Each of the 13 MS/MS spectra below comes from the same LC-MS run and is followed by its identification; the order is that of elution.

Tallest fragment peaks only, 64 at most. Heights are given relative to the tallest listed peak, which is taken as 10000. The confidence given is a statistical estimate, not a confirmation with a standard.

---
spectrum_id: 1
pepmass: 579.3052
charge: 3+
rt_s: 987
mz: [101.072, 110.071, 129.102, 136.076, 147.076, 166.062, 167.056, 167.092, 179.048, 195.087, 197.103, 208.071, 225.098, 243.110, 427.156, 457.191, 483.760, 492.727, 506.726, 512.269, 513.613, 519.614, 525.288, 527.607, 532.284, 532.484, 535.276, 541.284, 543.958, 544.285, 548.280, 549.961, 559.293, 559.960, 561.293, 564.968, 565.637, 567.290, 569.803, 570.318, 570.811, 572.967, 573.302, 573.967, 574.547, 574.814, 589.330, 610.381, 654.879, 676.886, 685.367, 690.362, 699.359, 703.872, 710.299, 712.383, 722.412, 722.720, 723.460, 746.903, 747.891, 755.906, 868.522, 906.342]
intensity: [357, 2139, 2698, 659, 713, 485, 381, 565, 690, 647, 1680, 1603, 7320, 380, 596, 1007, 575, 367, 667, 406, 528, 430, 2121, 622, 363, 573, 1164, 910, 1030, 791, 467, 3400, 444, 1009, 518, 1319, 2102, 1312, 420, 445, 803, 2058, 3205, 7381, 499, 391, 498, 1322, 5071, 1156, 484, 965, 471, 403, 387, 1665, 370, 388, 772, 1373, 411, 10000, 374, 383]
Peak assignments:
755.91  y13 2+
225.10  b2
654.88  y11 2+
549.96  y14 3+
573.30  precursor-H2O 3+ M+1
110.07  H immonium
572.97  precursor-H2O 3+
197.10  a2
712.38  y12 2+
746.90  y13-H2O 2+
610.38  y5
457.19  b8 2+
723.46  y6
506.73  b9 2+
195.09  int GH
427.16  b4
167.09  int GH-CO
703.87  y12-NH3 2+
101.07  Q immonium
Peptide candidates:
  SHSDSRDQVIGHRKL with an M+1 precursor - 90%
Protein's organism: Homo sapiens; Stretches of unproven order: S5-Q8, G11-L15

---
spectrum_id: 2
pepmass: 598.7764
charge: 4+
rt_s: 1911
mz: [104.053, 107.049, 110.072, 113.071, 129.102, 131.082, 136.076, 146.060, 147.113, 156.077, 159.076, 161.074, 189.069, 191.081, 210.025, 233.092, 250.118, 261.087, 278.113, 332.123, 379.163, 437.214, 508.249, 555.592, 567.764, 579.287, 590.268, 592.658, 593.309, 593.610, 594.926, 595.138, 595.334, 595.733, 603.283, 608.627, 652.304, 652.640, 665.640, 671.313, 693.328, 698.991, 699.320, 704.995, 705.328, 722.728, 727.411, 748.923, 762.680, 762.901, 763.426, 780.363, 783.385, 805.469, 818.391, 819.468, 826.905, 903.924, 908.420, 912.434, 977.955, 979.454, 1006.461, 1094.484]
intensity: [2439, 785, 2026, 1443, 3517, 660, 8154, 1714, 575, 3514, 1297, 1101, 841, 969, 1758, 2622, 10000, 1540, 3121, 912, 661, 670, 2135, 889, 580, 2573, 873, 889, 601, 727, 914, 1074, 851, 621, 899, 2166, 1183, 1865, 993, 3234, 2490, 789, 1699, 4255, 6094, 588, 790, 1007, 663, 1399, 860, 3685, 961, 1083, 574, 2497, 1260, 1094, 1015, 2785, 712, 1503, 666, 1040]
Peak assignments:
250.12  a2
136.08  Y immonium
705.33  y20 3+ M+1
705.00  y20 3+
780.36  y7
671.31  y19 3+
278.11  b2
912.43  y17 2+
579.29  y5
693.33  y6
104.05  M immonium
608.63  y17 3+
508.25  y4
652.64  y18 3+ M+1
261.09  b2-NH3
979.45  y9
159.08  int TG
826.91  y15 2+
652.30  y18 3+
161.07  int GM-CO
903.92  y17-NH3 2+
1094.48  y10
908.42  y8
783.39  y14 2+
603.28  y11-NH3 2+
189.07  int GM
977.96  y18 2+
437.21  y3
1006.46  y19 2+
379.16  b3
131.08  int TG-CO
818.39  y15-NH3 2+
Peptide candidates:
  NYTGMGNSTNKKDAQSNAARDF with an M+2 precursor - 99%
Protein's organism: Homo sapiens; Stretches of unproven order: N1-Y2, G6-N7, T9-K12, R20-F22

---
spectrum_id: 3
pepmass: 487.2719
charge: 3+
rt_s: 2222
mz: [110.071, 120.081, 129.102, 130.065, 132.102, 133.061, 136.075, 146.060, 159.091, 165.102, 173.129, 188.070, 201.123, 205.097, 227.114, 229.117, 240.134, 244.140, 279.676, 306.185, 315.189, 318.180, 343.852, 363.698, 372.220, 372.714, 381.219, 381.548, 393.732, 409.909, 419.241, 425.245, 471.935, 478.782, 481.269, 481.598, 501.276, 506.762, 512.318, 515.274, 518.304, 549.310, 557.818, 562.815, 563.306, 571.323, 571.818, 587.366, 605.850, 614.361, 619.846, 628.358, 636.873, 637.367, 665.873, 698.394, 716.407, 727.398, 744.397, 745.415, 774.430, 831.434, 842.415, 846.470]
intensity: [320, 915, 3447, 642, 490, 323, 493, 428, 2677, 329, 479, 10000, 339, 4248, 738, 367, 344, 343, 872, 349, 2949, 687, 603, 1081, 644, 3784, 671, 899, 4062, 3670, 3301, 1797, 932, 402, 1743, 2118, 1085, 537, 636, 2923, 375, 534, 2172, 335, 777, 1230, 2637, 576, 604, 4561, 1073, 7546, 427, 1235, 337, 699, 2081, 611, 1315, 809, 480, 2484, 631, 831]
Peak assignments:
628.36  b10 2+
205.10  y1
315.19  b5 2+
515.27  b8 2+
159.09  W immonium
571.82  b9 2+
831.43  y6
481.60  precursor-NH3 3+
716.41  y5
481.27  precursor-H2O 3+
744.40  b6
501.28  b4
363.70  b6-H2O 2+
619.85  b10-NH3 2+
563.31  b9-NH3 2+
227.11  b2-NH3
698.39  y5-H2O
318.18  y2
512.32  int ERIL
587.37  y4
506.76  b8-NH3 2+
306.19  b5-H2O 2+
244.14  b2
562.82  b9-H2O 2+
Peptide candidates:
  SRKEKDERILW - 99%
Protein's organism: Homo sapiens; Peptide ends: one end was not made by the enzyme; Stretches of unproven order: S1-R2, K3-E4

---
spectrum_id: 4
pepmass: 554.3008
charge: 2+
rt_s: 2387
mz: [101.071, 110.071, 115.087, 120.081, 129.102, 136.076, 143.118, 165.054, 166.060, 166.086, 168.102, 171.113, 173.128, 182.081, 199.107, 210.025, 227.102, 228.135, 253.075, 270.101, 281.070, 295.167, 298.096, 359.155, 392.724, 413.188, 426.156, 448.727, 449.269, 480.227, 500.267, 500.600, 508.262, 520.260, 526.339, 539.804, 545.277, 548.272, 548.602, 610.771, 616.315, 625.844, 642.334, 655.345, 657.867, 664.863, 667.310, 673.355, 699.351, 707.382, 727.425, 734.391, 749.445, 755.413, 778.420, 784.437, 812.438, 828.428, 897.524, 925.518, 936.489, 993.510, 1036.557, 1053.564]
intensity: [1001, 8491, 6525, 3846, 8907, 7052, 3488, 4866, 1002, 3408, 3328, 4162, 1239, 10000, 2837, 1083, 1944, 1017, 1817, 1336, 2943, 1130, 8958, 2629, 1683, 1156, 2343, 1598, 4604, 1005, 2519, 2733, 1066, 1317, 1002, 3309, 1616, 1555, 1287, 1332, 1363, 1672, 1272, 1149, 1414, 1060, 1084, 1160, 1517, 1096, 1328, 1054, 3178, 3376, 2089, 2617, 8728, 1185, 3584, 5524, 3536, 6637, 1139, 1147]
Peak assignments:
182.08  y1
812.44  b9
136.08  Y immonium
993.51  y10
925.52  b10
171.11  b2
897.52  a10
936.49  y9
143.12  a2
755.41  b8
784.44  a9
778.42  y7
727.43  a8
295.17  y2
707.38  y6
228.14  b3
101.07  Q immonium
Peptide candidates:
  LGGTARAQGLY with an M+1 precursor - 99%
Protein's organism: Homo sapiens; Stretches of unproven order: R6-Q8

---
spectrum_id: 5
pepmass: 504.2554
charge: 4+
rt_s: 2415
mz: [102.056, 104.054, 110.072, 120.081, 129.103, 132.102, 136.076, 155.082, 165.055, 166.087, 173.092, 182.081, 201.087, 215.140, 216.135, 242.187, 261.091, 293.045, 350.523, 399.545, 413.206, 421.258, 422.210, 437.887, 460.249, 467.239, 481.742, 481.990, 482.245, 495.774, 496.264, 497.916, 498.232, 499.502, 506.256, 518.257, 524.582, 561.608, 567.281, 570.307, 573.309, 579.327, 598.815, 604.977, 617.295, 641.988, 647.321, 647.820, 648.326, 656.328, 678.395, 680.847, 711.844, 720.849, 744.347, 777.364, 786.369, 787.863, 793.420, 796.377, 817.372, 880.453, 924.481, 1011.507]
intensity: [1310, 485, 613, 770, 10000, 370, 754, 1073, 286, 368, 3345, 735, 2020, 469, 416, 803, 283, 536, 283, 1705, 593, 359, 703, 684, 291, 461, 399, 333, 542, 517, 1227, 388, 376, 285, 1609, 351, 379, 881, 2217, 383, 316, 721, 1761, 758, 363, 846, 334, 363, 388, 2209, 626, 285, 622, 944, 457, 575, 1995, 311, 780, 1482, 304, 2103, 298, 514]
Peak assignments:
173.09  a2
567.28  y15 3+
656.33  y12 2+
201.09  b2
786.37  y14 2+
598.82  y11 2+
399.55  y11 3+
506.26  y9 2+
796.38  y7
102.06  E immonium
720.85  y13 2+
242.19  int IK
120.08  F immonium
604.98  y16 3+
579.33  y5
437.89  y12 3+
711.84  y13-H2O 2+
777.36  y14-H2O 2+
1011.51  y9
104.05  M immonium
216.14  int KS
648.33  y12-NH3 2+ M+1
570.31  y10 2+
524.58  y14 3+
166.09  y1
647.82  y12-NH3 2+
421.26  y3
647.32  y12-H2O 2+
573.31  b5
787.86  b15-H2O 2+
817.37  b7
924.48  y8
499.50  precursor-H2O 4+
261.09  int ME
Peptide candidates:
  AEIKMEN[Deamidated]GKSKGC[Carbamidomethyl]GTVRF with an M+1 precursor - 90%
Protein's organism: Homo sapiens; Stretches of unproven order: A1-E2, G12-C13, G14-T15, V16-R17

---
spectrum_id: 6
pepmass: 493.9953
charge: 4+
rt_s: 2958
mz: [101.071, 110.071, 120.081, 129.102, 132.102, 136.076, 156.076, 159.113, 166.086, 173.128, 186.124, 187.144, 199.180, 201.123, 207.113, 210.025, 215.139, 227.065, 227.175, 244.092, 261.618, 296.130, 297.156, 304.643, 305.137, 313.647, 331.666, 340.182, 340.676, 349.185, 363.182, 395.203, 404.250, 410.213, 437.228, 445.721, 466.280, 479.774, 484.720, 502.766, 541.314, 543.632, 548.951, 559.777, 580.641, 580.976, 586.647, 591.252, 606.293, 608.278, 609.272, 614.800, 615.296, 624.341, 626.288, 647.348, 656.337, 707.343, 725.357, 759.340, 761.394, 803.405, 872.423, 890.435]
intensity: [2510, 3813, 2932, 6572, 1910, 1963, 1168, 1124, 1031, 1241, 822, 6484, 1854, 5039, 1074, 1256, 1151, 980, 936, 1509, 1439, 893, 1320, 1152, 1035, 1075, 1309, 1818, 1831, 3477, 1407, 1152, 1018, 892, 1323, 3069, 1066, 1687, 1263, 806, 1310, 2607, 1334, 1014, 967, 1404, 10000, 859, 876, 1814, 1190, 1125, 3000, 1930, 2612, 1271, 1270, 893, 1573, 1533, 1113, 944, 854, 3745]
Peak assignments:
110.07  H immonium
890.44  y8
445.72  y8 2+
615.30  y11-NH3 2+
120.08  F immonium
626.29  b6
101.07  Q immonium
132.10  y1
608.28  b6-H2O
725.36  b7
261.62  b5-NH3 2+
363.18  b7 2+
541.31  y5
656.34  y6
484.72  b9 2+
304.64  b6-H2O 2+
614.80  y11-H2O 2+
159.11  y3 2+
313.65  b6 2+
305.14  b6-NH3 2+
404.25  y4
559.78  y10 2+
803.41  y7
707.34  b7-H2O
410.21  int HSGK
872.42  y8-H2O
186.12  b2
Peptide candidates:
  KGHTDSVQDISFDHSGKL with an M+2 precursor - 99%
Protein's organism: Homo sapiens; Stretches of unproven order: K1-G2, H3-S6, G16-K17

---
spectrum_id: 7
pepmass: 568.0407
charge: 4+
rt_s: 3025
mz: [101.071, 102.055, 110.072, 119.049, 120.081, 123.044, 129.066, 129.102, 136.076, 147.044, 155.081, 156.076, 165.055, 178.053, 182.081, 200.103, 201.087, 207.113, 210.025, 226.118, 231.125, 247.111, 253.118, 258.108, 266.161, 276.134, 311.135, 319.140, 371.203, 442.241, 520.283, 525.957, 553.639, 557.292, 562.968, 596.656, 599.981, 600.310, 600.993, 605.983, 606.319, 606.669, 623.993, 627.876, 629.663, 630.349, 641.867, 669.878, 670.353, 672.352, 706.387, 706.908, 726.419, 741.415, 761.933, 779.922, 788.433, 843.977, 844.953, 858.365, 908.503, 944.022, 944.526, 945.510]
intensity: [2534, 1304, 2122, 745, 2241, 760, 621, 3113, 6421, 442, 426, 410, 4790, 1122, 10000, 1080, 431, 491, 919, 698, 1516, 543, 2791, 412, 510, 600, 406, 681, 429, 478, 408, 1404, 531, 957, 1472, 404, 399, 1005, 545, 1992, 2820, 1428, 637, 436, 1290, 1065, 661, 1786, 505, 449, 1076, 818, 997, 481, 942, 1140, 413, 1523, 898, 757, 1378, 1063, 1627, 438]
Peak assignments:
182.08  y1
136.08  Y immonium
606.32  b17 3+ M+1
253.12  y2
101.07  a2
120.08  F immonium
605.98  b17 3+
562.97  b16 3+
102.06  E immonium
629.66  b18 3+
779.92  b15 2+
200.10  int AQ
706.39  b14 2+
641.87  b13 2+
129.07  b2
276.13  int FQ
670.35  b7
442.24  b5
672.35  b19 3+
201.09  int EA
371.20  b4
258.11  int QE
520.28  b15 3+
Peptide candidates:
  AGNKADLASKRAVEFQEAQAY with an M+2 precursor - 95%
Protein's organism: Homo sapiens; Stretches of unproven order: A1-G2, N3-K4, D6-L7, A8-V13

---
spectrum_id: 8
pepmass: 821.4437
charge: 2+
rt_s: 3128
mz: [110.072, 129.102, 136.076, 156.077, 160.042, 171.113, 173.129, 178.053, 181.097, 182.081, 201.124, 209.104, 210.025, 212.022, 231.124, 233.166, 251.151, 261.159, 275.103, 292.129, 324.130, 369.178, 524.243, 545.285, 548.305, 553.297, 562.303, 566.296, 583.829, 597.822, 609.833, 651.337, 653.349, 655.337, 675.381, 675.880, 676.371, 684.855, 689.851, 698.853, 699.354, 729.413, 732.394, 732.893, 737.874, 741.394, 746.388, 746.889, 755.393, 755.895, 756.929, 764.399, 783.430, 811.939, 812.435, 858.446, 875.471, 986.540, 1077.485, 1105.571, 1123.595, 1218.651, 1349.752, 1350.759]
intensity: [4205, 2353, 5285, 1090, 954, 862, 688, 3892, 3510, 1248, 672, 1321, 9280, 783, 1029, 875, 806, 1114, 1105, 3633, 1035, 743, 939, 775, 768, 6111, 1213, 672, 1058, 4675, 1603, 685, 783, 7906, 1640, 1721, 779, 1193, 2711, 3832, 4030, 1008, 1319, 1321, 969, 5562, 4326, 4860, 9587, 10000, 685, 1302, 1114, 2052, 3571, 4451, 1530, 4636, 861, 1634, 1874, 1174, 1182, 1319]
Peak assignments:
755.90  b13 2+ M+1
755.39  b13 2+
655.34  y6
553.30  b9-H2O 2+
136.08  Y immonium
746.89  b13-H2O 2+ M+1
597.82  b10 2+
986.54  b8
858.45  b7
746.39  b13-H2O 2+
110.07  H immonium
699.35  b12 2+ M+1
698.85  b12 2+
292.13  b2
812.44  precursor-H2O 2+ M+1
689.85  b12-H2O 2+
811.94  precursor-H2O 2+
1123.60  b9
675.88  y12 2+ M+1
675.38  y12 2+
209.10  int HA
1350.76  y12 M+1
562.30  b9 2+
1349.75  y12
783.43  y7
275.10  b2-NH3
324.13  int HAD
545.29  b4
173.13  int SI-CO
201.12  int SI
Peptide candidates:
  YQPRALEKHADSIL with an M+1 precursor - 99%
Protein's organism: Homo sapiens; Stretches of unproven order: Y1-Q2, P3-R4, A5-E7, D11-S12

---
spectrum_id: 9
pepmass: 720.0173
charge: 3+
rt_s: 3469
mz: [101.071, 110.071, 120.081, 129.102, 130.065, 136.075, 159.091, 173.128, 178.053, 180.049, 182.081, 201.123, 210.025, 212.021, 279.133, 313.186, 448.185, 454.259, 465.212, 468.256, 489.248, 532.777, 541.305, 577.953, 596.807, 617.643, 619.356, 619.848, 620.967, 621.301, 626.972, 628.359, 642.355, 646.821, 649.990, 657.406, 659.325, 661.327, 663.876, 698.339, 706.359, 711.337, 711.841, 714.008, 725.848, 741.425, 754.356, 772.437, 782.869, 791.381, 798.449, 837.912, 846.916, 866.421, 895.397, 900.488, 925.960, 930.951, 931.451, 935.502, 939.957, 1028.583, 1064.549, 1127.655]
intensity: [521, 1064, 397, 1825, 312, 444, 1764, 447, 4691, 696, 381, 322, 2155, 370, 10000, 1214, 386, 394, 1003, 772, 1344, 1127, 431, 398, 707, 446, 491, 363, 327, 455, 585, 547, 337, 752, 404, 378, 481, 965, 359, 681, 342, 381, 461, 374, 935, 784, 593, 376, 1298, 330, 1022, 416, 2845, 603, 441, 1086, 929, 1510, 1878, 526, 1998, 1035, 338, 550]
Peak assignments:
279.13  y2
846.92  b16 2+
939.96  b17 2+
931.45  b17-NH3 2+
159.09  W immonium
930.95  b17-H2O 2+
782.87  b15 2+
532.78  b10 2+
110.07  H immonium
798.45  b8
465.21  y3
661.33  b12 2+
725.85  b13 2+
741.43  b7
468.26  b9 2+
596.81  b11 2+
754.36  b14 2+
935.50  b9
101.07  Q immonium
173.13  int VT-CO
136.08  Y immonium
541.31  b5
837.91  b16-H2O 2+
182.08  y1
714.01  precursor-NH3 3+
1064.55  b10
642.36  b6
201.12  int VT
Peptide candidates:
  RGVEVTVGHEQEEGGKWPY with an M+1 precursor - 99%
Protein's organism: Homo sapiens; Stretches of unproven order: R1-V5

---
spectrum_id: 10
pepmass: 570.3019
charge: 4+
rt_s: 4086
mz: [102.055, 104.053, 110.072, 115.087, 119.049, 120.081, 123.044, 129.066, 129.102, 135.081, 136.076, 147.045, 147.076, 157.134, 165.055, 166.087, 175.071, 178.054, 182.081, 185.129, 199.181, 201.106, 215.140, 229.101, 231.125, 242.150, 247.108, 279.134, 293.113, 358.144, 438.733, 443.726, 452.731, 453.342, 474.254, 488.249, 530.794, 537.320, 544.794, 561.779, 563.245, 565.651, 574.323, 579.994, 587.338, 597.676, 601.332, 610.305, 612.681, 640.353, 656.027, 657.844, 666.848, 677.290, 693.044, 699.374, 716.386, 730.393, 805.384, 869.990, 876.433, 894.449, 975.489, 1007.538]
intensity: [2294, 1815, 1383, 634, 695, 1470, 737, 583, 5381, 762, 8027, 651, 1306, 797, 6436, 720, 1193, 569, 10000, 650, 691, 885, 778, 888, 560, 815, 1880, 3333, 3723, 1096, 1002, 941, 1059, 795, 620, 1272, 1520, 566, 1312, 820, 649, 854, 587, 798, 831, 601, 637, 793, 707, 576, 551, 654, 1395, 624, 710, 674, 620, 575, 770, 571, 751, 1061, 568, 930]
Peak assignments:
182.08  y1
136.08  Y immonium
293.11  y2-H2O
102.06  E immonium
104.05  M immonium
110.07  H immonium
544.79  b10 2+
147.08  a2
488.25  b9 2+
175.07  b2
358.14  int PME
452.73  b8 2+
443.73  b8-H2O 2+
229.10  int PM
201.11  int PM-CO
579.99  b16 3+
157.13  int AI-CO
805.38  b7
185.13  int AI
563.25  b5
601.33  b11 2+
677.29  b6
730.39  y19 3+
975.49  b9
656.03  b18 3+
Peptide candidates:
  SSMKENKVAIIGKIHTPMEY with an M+2 precursor - 99%
Protein's organism: Homo sapiens; Stretches of unproven order: M3-E5, G12-T16, P17-M18

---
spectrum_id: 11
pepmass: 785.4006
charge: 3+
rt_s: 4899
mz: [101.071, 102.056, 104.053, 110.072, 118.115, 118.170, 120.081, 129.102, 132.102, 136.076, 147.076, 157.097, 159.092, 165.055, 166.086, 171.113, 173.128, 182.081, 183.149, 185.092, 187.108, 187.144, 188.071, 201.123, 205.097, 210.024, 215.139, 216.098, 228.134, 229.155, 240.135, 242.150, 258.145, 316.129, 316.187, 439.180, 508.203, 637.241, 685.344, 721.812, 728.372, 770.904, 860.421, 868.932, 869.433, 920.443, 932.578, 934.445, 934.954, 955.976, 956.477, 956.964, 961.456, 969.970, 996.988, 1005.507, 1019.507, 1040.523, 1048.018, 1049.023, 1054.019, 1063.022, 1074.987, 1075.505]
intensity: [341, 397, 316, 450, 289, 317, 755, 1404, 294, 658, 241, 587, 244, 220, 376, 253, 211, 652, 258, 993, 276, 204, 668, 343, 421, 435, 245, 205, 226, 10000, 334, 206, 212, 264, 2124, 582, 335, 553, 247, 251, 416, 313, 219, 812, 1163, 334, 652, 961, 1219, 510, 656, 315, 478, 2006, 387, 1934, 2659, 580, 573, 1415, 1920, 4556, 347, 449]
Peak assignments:
229.16  y2
1063.02  b20 2+
1019.51  b19 2+
316.19  y3
969.97  b18 2+
1054.02  b20-H2O 2+
129.10  a2
934.95  b17 2+ M+1
869.43  b16 2+ M+1
185.09  int SP
934.45  b17 2+
868.93  b16 2+
157.10  b2
961.46  b18-NH3 2+
102.06  E immonium
101.07  Q immonium
240.14  int AVS-H2O
104.05  M immonium
132.10  y1
187.11  int VS
171.11  int LG
860.42  b16-NH3 2+
258.15  int AVS
Peptide candidates:
  GVRLGQEEVEEERGPAMAVSPL with an M+1 precursor - 90%
Protein's organism: Homo sapiens; Stretches of unproven order: G1-V2, R3-A16

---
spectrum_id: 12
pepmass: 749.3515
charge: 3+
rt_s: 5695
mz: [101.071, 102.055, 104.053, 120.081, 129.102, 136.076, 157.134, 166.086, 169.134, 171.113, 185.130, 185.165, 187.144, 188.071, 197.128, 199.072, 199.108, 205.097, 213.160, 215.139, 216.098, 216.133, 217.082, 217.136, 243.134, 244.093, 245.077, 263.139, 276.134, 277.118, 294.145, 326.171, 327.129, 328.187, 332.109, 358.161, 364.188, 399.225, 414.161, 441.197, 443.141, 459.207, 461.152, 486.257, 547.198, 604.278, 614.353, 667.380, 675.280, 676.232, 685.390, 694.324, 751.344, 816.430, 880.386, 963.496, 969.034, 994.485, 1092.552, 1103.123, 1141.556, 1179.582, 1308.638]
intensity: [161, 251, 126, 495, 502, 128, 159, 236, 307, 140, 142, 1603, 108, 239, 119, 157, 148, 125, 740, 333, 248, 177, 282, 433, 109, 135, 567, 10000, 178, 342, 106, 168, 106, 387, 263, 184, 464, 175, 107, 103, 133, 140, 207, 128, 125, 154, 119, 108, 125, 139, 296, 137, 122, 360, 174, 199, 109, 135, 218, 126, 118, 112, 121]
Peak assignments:
263.14  y2
185.17  a2
213.16  b2
245.08  int ED
120.08  F immonium
364.19  y3
328.19  b3
816.43  b8
277.12  int FE
215.14  int LT
685.39  b7
217.08  int ES
332.11  int SED
102.06  E immonium
216.10  int SQ
166.09  y1
1092.55  b10
461.15  int SEDE
963.50  b9
358.16  int DEL
216.13  int SK
399.23  b4
101.07  Q immonium
199.07  int ES-H2O
199.11  int TP
459.21  int DELT
171.11  int TP-CO
486.26  b5
104.05  M immonium
197.13  int LT-H2O
614.35  b6
1179.58  b11
243.13  int EL
187.14  int LT-CO
667.38  b7-H2O
Peptide candidates:
  LVDASKAMFESQSEDELTPF with an M+2 precursor - 98%
Protein's organism: Homo sapiens; Stretches of unproven order: L1-V2, Q12-L17

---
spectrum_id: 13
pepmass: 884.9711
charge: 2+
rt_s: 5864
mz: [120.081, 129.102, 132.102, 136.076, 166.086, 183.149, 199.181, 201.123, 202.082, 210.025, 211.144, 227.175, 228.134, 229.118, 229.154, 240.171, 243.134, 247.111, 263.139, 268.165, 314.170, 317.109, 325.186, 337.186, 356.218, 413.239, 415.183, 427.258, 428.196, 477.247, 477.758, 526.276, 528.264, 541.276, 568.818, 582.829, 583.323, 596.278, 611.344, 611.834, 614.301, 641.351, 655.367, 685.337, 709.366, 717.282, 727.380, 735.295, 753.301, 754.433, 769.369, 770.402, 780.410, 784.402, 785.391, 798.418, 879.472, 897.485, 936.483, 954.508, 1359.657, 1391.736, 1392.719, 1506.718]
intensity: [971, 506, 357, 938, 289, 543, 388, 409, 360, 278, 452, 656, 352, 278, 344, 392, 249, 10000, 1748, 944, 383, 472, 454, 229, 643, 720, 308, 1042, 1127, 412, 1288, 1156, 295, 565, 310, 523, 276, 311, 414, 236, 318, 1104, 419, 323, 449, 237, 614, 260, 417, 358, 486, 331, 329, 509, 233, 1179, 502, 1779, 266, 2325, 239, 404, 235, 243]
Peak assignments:
247.11  y2
954.51  b10
897.49  b9
798.42  b8
428.20  int PMAQ
268.17  int GPL
727.38  b7
541.28  b5
183.15  a2
879.47  b9-H2O
325.19  int AVGP
211.14  b2
709.37  b7-H2O
1391.74  b15-H2O
228.13  int AVG
780.41  b8-H2O
1392.72  b15-NH3
Peptide candidates:
  LPMAQSVAVGPLGSTIPM - 90%
Protein's organism: Homo sapiens; Peptide ends: one end was not made by the enzyme; Stretches of unproven order: L1-P2, M3-Q5, S6-V7, P11-I16, P17-M18

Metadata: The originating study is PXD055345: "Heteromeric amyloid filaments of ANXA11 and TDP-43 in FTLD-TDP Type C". The biological material was derived from Homo sapiens. Recorded for this sample: material: prefrontal cortex, sarkosyl-insoluble filament extract; clinical group: FTLD-TDP type C; extract: sarkosyl-insoluble, chymotrypsin digest; fraction: 3. The peptides result from digestion with chymotrypsin. MS instrument: Q Exactive Plus | fragmentation: HCD.